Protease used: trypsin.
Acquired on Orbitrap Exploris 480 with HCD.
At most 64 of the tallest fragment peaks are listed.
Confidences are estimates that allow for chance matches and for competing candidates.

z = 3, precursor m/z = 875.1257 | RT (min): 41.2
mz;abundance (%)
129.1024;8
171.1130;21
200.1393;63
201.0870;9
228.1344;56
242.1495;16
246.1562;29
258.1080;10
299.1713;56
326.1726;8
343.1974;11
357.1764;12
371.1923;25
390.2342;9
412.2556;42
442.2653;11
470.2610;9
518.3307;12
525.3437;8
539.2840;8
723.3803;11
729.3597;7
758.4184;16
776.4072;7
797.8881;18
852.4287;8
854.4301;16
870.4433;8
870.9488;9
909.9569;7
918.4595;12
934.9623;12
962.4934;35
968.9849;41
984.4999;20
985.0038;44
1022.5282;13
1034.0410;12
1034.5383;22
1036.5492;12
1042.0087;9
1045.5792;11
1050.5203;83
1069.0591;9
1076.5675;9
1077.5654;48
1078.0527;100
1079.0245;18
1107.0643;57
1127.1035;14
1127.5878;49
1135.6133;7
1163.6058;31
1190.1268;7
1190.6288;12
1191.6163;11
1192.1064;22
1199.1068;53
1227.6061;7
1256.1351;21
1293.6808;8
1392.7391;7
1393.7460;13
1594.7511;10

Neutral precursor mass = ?
2622.355 Da. Working: subtract the proton mass 1.00728 from the m/z, then multiply by 3.

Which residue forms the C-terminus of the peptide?
Lysine (K)

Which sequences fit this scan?
LGAEVSVVEYMDRIVPTMDKGVSK
How sure: 99%

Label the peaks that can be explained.
y4 (390.2342) | y5 (518.3307) | y9 (962.4934) | y15++ (870.4433) | y16++ (934.9623) | y17++ (984.4999) | y18++ (1034.0410) | y19++ (1077.5654) | y21++ (1191.6163) | b2 (171.1130) | b3 (242.1495) | b4 (371.1923) | b5 (470.2610) | y1-H2O (129.1024) | b6-H2O (539.2840) | b16-H2O++ (870.9488) | a4 (343.1974) | a5 (442.2653) | int. GAE (258.1080) | int. GAEV (357.1764) | y17++ M+1 (985.0038) | y18++ M+1 (1034.5383)

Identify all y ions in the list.
y4, y5, y9, y15, y16, y17, y18, y19 and y21.

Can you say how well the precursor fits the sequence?
Theoretical m/z = 875.1205, thus error = +5.9 ppm.

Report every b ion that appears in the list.
b2, b3, b4 and b5.